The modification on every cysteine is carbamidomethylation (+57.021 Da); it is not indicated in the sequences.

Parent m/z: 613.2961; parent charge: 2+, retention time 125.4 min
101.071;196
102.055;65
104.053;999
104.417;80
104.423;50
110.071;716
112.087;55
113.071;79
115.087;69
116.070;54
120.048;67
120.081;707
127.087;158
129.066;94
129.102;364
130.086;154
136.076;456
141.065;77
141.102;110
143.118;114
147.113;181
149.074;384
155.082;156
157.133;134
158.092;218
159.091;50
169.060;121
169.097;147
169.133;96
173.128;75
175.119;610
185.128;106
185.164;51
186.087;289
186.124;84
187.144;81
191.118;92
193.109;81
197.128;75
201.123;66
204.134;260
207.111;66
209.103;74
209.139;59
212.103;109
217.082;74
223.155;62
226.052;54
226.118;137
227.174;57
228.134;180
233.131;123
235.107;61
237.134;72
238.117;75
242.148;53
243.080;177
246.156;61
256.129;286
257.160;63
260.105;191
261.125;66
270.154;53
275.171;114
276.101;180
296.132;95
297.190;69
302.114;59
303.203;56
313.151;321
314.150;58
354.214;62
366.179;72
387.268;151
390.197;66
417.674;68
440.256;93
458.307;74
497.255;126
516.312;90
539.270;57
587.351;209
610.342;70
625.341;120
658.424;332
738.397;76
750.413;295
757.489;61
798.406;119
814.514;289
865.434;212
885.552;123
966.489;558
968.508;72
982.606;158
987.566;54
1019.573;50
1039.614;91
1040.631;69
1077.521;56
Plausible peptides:
1) MQTDYAELVR	0.99
Calculated monoisotopic mass: 1224.5809 Da | Error: -2.6 ppm | Bond coverage: 7 of 9 | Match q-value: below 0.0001 | Organism: Bordetella bronchiseptica | Neutral mass: 1224.578 Da | Stretches of unproven order: M1-Q2, L8-V9
What each peak is:
101.071 imm(Q)
102.055 imm(E)
104.053 imm(M)
112.087 imm(R-NH3)
136.076 imm(Y)
158.092 y1-NH3
175.119 y1
243.080 b2-NH3
257.160 y2-NH3
260.105 b2
387.268 y3
516.312 y4
539.270 y9-NH3^2+
587.351 y5
750.413 y6
865.434 y7
966.489 y8
1077.521 y9-NH3
Probably mixed in: NAGPAGVTVVIAR [z=2] - b2 186.087, y2 246.156, y4 458.307, y6 658.424, y7 757.489, y8 814.514, y9 885.552, y10 982.606

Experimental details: The sample originates from Bordetella bronchiseptica. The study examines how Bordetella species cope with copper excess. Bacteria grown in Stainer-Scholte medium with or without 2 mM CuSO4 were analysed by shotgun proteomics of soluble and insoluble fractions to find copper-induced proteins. The protease used was trypsin. Acquisition was done on Q Exactive.